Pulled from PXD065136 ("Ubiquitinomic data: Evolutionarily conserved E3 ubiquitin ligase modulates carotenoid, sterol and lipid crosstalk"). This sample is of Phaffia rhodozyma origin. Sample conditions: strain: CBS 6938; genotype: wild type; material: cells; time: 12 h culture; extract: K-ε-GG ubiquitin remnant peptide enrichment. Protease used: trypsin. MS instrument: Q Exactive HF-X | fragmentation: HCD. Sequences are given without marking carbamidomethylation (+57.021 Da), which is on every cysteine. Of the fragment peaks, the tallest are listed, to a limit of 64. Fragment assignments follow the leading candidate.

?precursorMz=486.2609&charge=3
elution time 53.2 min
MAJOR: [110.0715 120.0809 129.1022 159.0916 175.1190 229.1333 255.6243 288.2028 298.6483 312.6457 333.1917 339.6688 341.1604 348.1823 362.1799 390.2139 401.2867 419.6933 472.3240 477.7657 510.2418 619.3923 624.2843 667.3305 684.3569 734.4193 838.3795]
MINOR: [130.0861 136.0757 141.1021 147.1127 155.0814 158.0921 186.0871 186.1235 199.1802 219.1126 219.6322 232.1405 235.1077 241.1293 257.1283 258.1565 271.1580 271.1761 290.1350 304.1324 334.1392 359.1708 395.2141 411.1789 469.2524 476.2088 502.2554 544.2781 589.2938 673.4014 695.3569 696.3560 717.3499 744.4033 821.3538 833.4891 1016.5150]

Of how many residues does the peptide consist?
12 residues in total.

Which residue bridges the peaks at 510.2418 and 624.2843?
Between the peaks lies a gap of 114.0425, matching asparagine (N), for which the residue mass is 114.0429.

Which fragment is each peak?
175.1190 = y1 +R | 288.2028 = y2 +I | 401.2867 = y3 +I | 472.3240 = y4 +A | 619.3923 = y5 +F | 734.4193 = y6 +D | 833.4891 = y7 +V | 258.1565 = b2 +TR | 395.2141 = b3 +H | 510.2418 = b4 +D | 255.6243 = b4^2 | 624.2843 = b5 +N | 312.6457 = b5^2 | 362.1799 = b6^2 +V | 838.3795 = b7 +D | 419.6933 = b7^2 | 158.0921 = y1-NH3 | 271.1761 = y2-NH3 | 241.1293 = b2-NH3 | 304.1324 = b5-NH3^2 | 821.3538 = b7-NH3 | 411.1789 = b7-NH3^2 | 219.1126 = FA internal | 334.1392 = DFA internal | 110.0715 = Imm-H | 120.0809 = Imm-F

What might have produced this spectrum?
- TRHDNVDFAIIR (very high)

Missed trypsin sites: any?
Number missed: 1, directly after R2.

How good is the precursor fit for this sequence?
Theoretical m/z 486.2600; mass error +1.8 ppm.

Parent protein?
Isocitrate dehydrogenase [NAD] subunit 1, mitochondrial (A0A0F7SHY1), residues 148 to 159.

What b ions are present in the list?
b2, b3, b4, b5, b6 and b7.